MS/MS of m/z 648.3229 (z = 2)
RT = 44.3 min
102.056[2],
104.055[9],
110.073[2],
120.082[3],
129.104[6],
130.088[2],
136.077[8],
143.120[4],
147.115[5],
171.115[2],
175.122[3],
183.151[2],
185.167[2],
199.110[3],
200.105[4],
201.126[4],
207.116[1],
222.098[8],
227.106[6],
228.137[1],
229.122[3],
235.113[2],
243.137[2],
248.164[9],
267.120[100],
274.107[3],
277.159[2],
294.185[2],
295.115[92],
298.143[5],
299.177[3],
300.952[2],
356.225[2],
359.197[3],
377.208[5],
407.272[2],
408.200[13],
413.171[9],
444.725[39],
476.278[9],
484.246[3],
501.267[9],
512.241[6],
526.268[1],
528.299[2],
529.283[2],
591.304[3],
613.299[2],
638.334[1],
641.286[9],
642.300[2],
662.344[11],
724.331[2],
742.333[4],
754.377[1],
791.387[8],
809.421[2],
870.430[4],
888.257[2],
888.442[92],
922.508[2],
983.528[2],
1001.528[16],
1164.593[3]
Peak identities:
* 102.056 = E immonium
* 104.055 = M immonium
* 129.104 = y1-H2O
* 130.088 = y1-NH3
* 136.077 = Y immonium
* 147.115 = y1
* 199.110 = internal PE-CO
* 201.126 = internal VE-CO
* 227.106 = internal PE
* 229.122 = internal VE
* 248.164 = y2
* 267.120 = a2
* 277.159 = internal YL
* 295.115 = b2
* 298.143 = internal PEA
* 359.197 = y3-H2O
* 377.208 = y3
* 408.200 = b3
* 413.171 = internal PEAD
* 444.725 = y8++
* 476.278 = y4
* 501.267 = y9++
* 512.241 = internal PEADV
* 591.304 = y5
* 641.286 = internal PEADVE
* 662.344 = y6
* 791.387 = y7
* 870.430 = y8-H2O
* 888.442 = y8
* 1001.528 = y9
* 1164.593 = y10
Proposed sequence: MYLPEADVETK (confidence 99%)
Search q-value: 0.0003 | Precursor neutral mass: 1294.631 Da

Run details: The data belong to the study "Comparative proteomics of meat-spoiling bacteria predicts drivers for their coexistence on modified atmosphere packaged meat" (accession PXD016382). Recorded for this sample: material: bacterial cells; medium: meat simulation medium; time: exponential growth phase. Protein cleavage by trypsin. MS instrument: Q Exactive HF-X | fragmentation: HCD.